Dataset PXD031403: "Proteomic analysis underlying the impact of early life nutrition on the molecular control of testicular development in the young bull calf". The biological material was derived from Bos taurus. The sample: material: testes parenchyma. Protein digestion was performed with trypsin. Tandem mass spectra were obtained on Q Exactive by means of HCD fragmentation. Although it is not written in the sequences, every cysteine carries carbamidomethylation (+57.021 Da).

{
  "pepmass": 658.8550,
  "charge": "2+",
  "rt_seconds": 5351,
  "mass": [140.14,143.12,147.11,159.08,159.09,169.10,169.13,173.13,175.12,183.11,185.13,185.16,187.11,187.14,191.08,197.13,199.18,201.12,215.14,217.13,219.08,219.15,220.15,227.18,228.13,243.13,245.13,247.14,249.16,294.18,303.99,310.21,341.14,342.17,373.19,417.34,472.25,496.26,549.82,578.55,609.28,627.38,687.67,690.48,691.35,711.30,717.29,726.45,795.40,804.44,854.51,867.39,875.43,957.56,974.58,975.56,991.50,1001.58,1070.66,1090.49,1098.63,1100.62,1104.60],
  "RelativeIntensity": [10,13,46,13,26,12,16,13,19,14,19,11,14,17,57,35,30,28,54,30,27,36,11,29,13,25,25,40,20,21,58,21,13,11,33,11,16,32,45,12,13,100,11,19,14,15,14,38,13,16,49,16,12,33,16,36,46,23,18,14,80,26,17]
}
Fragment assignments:
mz,ion
175.12,y1
627.38,y5
726.45,y6
854.51,y7
1001.58,y8
1098.63,y9
549.82,y9++
219.08,b2
191.08,a2
373.19,internal PFQ
Proposed peptide: M(ox)APFQVPEILR - high, 99%
Elemental formula: C60H97N15O16S
Theoretical neutral mass: 1315.6958 Da
Precursor error: -0.3 ppm
Intensity explained: 29%
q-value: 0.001
Protein match: ATP-dependent RNA helicase DHX30 (DHX30, Q2NKY8)
Protein positions: 829-839
Species: Bos taurus
Observed mass: 1315.695 Da
Stretches of unproven order: M1-A2, P7-L10